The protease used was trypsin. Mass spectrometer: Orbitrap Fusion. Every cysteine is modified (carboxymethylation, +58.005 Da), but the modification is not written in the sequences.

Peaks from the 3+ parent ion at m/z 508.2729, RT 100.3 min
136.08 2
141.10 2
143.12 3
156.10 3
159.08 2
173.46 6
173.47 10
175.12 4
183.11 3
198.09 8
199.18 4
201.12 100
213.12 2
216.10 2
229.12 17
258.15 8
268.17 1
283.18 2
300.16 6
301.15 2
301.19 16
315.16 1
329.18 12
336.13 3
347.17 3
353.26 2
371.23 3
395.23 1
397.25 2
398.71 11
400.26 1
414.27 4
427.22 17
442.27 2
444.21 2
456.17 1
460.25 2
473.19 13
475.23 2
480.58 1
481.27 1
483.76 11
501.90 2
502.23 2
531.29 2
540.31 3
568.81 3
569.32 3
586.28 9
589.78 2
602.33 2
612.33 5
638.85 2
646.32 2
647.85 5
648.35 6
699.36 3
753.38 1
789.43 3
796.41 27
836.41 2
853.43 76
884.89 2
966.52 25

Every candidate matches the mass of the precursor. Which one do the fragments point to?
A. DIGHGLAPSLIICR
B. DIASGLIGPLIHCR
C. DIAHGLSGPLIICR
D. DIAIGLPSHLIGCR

Answer: B
The b and y ions that match come to 4 for A, 18 for B, 6 for C and 6 for D.

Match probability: 99%
Explained peaks: 175.12 -> y1, 336.13 -> y2, 473.19 -> y3, 586.28 -> y4, 699.36 -> y5, 796.41 -> y6, 398.71 -> y6^2+, 853.43 -> y7, 427.22 -> y7^2+, 966.52 -> y8, 483.76 -> y8^2+, 540.31 -> y9^2+, 568.81 -> y10^2+, 612.33 -> y11^2+, 647.85 -> y12^2+, 229.12 -> b2, 300.16 -> b3, 444.21 -> b5, 456.17 -> y3-17, 836.41 -> y7-17, 638.85 -> y12-18^2+, 201.12 -> a2, 159.08 -> internal AS, 198.09 -> internal ASG-18, 216.10 -> internal ASG, 258.15 -> internal SGL, 268.17 -> internal IGP, 329.18 -> internal IASG, 371.23 -> internal SGLI, 569.32 -> y10^2+ isotope, 648.35 -> y12^2+ isotope